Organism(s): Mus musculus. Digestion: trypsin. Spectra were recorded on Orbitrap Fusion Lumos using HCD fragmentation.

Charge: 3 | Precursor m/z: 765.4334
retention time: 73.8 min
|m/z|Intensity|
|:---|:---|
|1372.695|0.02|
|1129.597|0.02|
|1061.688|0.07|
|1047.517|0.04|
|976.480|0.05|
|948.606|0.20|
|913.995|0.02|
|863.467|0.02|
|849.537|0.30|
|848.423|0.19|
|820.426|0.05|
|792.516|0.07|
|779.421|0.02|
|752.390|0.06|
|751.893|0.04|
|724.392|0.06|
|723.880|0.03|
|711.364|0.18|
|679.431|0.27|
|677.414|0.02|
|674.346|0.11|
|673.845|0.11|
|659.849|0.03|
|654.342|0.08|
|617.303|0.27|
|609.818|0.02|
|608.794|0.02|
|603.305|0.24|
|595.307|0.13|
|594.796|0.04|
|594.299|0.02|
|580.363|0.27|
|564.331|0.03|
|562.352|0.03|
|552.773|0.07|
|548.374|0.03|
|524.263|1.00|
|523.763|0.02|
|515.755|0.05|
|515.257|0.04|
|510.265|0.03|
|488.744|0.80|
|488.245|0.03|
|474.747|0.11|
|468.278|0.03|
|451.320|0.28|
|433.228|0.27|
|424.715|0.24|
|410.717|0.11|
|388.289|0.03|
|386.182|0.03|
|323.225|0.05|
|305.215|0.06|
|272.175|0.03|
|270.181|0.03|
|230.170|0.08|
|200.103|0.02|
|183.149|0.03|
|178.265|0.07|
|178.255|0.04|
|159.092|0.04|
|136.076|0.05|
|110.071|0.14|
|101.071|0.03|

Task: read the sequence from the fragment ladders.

Precursor: m/z 765.4334; charge: 3+; neutral mass: 2293.278 Da.

y series, C-terminal end first, starting from the mass of water plus a proton (19.018):
y1 451.320: +432.302 = K(+304.21)
y2 580.363: +129.043 = E
y3 679.431: +99.068 = V
y4 792.516: +113.085 = L/I
y5 849.537: +57.021 = G
y6 948.606: +99.069 = V
y7 1061.688: +113.082 = L/I
From the final y ion to the full peptide (MH+): 1232.60 = an open gap

b ladder, starting at 1.007 for a proton, read from the N-terminus:
b1 468.278: +467.271 = Y with the terminal +304.21
b? 654.342: +186.064 = perhaps W, or A + D, or E + G (order unknown)
b? 711.364: +57.022 = G
b? 848.423: +137.059 = H
b? 976.480: +128.057 = Q
b? 1047.517: +71.037 = A

b 1047.517 plus y 1061.688 differs from the neutral mass plus two protons by 186.09 = W

Reading, N- to C-terminus: [+304.2071]-Y(186.064 Da)GHQAWLVGLVEK[+304.2071] (unresolved stretches are given as masses). L = Leu or Ile.

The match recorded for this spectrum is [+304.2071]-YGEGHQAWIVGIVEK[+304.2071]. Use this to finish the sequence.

GE accounts for the 186.064 gap (calc. 186.064).
Total: 2293.272 Da calculated, 2293.278 Da from the precursor.

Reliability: secure
Ions assigned:
Q immonium 101.07
H immonium 110.07
Y immonium 136.08
W immonium 159.09
internal QA 200.10
internal IVG 270.18
tag ion 305.22
internal QAW 386.18
b(5)²⁺ 424.72
y(1) 451.32
b(1) 468.28
b(6)²⁺ 488.74
b(7)-H2O²⁺ 515.26
b(7)-NH3²⁺ 515.76
b(7)²⁺ 524.26
y(2)-H2O 562.35
y(2) 580.36
b(8)-NH3²⁺ 608.79
b(8)²⁺ 617.30
b(3) 654.34
b(9)²⁺ 673.85
b(9)²⁺ M+1 674.35
y(3) 679.43
b(4) 711.36
b(11)²⁺ 751.89
b(11)²⁺ M+1 752.39
y(4) 792.52
a(5) 820.43
b(5) 848.42
y(5) 849.54
y(6) 948.61
b(6) 976.48
b(7) 1047.52
y(7) 1061.69